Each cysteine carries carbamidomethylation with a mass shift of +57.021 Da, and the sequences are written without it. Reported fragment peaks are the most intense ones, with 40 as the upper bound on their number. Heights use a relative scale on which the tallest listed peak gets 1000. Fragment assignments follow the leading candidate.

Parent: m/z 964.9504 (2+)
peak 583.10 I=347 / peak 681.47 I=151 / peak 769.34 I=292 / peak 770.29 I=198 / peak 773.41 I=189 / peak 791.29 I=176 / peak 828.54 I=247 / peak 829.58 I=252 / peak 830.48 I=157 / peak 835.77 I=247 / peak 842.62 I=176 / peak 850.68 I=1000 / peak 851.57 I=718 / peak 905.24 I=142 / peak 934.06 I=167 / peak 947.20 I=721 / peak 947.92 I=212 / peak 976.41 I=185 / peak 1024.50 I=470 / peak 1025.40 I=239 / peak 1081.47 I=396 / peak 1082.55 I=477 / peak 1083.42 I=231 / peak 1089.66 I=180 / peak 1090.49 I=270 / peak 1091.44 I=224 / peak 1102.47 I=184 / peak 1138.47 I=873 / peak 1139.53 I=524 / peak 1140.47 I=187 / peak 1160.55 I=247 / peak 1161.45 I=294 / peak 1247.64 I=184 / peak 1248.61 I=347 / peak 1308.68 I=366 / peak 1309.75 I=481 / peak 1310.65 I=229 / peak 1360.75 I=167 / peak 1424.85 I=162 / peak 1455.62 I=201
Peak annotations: 583.10 (y5); 769.34 (y6 +W); 1024.50 (y9 +PGT); 1081.47 (y10 +G); 1138.47 (y11 +G); 1308.68 (y13 +GL); 1455.62 (y14 +F); 791.29 (b7); 905.24 (b9 +GG); 1160.55 (b12 +PGT); 773.41 (b7-18); 1025.40 (y9 iso1); 1139.53 (y11 iso1)
Peptide matches:
#1 EESQFGLGGPGTWFGFGR: 0.90
Mods: none | Monoisotopic mass: 1927.8853 Da | Share of listed intensity explained: 36% | Taxon: Ceratopteris richardii | Precursor neutral mass: 1927.886 Da

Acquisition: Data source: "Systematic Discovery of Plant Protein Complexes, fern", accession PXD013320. The sample was prepared from Ceratopteris richardii. Frozen fronds powdered, extracted in Tris/NaCl/NP40 buffer, fractionated by SEC (BioSep SEC-s4000), SP3 bead digestion with trypsin, C18 desalting, Orbitrap Fusion data-dependent CID, 75 min gradient. Recorded for this sample: run type: fraction series; material: frond extract; extract: native extract, size exclusion chromatography. Protein digestion was performed with trypsin. Measurements were performed with Orbitrap Fusion as the instrument. Fragment masses are of low resolution, good to about 0.5 m/z.